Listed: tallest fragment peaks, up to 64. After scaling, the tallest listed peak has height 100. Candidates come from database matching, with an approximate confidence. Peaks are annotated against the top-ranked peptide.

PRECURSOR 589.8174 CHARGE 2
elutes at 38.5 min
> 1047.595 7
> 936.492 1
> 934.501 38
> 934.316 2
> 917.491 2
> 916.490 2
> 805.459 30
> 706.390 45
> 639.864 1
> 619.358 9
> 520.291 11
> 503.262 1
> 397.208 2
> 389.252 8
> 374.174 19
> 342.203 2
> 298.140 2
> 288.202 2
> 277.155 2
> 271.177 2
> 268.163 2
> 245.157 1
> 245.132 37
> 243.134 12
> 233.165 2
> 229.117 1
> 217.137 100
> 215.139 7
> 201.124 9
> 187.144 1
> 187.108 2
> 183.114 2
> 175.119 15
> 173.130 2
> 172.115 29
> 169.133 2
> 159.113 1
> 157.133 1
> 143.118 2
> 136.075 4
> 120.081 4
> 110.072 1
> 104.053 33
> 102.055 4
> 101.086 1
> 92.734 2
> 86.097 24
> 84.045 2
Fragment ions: 84.045 (imm E-H2O), 86.097 (imm L/I), 102.055 (imm E), 104.053 (imm M), 159.113 (int. VS-CO), 175.119 (y1), 187.108 (int. VS), 187.144 (int. TI-CO), 201.124 (int. EV-CO), 215.139 (int. TI), 217.137 (a2), 229.117 (int. EV), 243.134 (int. LE), 245.132 (b2), 271.177 (y2-NH3), 288.202 (y2), 342.203 (int. LEV), 374.174 (b3), 389.252 (y3), 503.262 (y4-NH3), 520.291 (y4), 619.358 (y5), 706.390 (y6), 805.459 (y7), 916.490 (y8-H2O), 917.491 (y8-H2O iso1), 934.501 (y8), 1047.595 (y9)
Interpretation: MLEVSVMTIR 0.99
Elemental formula: C50H91N13O15S2
Theoretical neutral mass: 1177.6199 Da
Bonds covered: 9 of 9
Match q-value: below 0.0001
From protein: DeoR family transcriptional regulator (A6E75_21895, A0A2T9Q3G4)
Measured neutral mass: 1177.620 Da

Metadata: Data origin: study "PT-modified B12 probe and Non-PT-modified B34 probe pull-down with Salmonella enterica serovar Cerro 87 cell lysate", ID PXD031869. Organism: Salmonella enterica subsp. enterica serovar Cerro. Pull-down of proteins from Salmonella enterica serovar Cerro 87 lysate using biotinylated DNA probes with or without phosphorothioate (PT) modification. The design compares proteins bound to the PT-modified probe (B12) with those bound to the non-PT probe (B34), which has the same sequence. Protein digestion was performed with trypsin. Acquired on Q Exactive.